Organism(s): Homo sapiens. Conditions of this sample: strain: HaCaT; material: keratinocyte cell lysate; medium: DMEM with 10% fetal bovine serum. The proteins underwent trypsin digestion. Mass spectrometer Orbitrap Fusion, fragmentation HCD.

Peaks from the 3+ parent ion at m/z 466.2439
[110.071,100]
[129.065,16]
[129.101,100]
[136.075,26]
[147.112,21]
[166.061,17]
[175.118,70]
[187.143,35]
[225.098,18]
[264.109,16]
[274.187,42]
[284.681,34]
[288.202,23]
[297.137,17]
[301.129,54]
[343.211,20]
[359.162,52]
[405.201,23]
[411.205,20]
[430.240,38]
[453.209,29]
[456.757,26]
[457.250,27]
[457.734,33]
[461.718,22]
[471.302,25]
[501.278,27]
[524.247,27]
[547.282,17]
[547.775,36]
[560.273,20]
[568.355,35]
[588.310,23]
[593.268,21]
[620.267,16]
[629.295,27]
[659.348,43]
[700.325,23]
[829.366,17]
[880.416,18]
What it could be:
#1 RN[Deamidated]EIDAEPPAKR, toss-up, 40%
Assigned peaks:
y1	175.118
y5^2+	284.681
y4	471.302
y5	568.355
b6	700.325
b7	829.366